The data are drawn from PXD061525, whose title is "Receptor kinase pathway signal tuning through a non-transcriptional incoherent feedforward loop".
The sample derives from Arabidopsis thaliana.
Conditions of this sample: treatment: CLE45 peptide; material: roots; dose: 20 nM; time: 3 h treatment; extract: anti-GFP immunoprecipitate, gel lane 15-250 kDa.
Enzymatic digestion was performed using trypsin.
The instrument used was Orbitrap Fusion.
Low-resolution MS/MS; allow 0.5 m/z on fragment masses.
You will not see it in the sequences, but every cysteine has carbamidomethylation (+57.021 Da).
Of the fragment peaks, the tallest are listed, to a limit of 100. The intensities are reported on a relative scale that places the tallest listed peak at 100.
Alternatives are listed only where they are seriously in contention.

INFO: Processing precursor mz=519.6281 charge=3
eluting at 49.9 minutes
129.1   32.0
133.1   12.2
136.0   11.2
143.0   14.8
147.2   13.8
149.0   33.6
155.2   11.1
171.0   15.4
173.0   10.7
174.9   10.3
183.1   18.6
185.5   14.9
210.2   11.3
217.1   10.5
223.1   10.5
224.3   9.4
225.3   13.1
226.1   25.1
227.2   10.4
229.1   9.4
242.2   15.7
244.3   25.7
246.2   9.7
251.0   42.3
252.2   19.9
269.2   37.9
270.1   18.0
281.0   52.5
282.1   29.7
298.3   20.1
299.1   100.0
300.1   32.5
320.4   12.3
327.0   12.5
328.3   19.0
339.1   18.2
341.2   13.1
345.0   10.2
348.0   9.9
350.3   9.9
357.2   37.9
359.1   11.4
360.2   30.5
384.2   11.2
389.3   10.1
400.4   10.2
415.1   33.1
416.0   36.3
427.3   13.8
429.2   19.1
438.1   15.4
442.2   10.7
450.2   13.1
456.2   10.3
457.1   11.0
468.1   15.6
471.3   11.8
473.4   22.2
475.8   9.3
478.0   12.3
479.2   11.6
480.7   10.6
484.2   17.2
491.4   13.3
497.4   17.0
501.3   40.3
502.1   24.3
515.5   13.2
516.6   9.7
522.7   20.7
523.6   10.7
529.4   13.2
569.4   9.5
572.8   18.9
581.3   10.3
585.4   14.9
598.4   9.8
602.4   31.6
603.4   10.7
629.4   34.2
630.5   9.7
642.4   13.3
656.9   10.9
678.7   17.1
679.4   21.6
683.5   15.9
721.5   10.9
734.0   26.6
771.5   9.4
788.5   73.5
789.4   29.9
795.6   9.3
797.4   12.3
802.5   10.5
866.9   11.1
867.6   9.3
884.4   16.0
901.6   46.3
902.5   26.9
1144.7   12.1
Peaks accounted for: 788.5 y6; 901.6 y7; 629.4 y10++; 129.1 y1-H2O; 602.4 y5; 360.2 y3; 789.4 y6 isotope; 902.5 y7 isotope; 473.4 y4; 572.8 y9++; 183.1 b2-H2O; 147.2 y1; 515.5 y8++; 1144.7 y9; 603.4 y5 isotope; 246.2 y2
Best match: EAVLDKLWEINVK
Estimated probability: 99%
Mods: none; Chemical formula: C72H117N17O21; Precursor error: +0.9 ppm; Cleavages seen: 10 of 12; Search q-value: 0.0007; Observed mass: 1555.862 Da; Order not fixed by the main ion series: E1-V3